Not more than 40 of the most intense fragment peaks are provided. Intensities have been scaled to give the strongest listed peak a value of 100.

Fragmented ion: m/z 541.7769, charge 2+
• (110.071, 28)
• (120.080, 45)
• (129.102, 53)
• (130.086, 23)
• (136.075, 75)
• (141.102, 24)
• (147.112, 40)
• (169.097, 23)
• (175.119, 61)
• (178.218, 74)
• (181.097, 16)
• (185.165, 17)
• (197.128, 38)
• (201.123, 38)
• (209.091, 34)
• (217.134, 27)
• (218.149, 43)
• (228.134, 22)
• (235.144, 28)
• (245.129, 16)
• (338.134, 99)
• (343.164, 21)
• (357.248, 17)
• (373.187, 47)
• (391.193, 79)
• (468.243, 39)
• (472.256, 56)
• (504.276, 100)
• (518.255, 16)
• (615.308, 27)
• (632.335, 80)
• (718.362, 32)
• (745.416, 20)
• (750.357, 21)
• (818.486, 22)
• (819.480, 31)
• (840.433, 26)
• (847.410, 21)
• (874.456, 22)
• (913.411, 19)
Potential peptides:
1. (-17.03)-QPELQISER	0.99
Calculated mass: 1081.5404 Da; Mass error: -1.1 ppm; Share of listed intensity explained: 38%; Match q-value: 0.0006; Protein: Deoxynucleoside triphosphate triphosphohydrolase SAMHD1 (SAMHD1, Q9Y3Z3); Species: Homo sapiens; Residues whose order the peaks leave open: Q1-P2, S7-E8
Peak labels: y1 +R at 175.119 | y3 +SE at 391.193 | y4 +I at 504.276 | y5 +Q at 632.335 | y6 +L at 745.416 | y7 +E at 874.456 | b2 +(-17.03)-QP at 209.091 | b3 +E at 338.134 | y5-NH3 at 615.308 | a2 at 181.097 | PELQ internal at 468.243

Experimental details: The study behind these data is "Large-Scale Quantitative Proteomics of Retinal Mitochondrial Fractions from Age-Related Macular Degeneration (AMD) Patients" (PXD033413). Sample origin: Homo sapiens. Sample conditions: material: retinal pigment epithelium, organelle-enriched fraction; clinical group: early AMD (Minnesota Grading System stage 2). Digestion protease: trypsin. Source instrument: Orbitrap Fusion Lumos.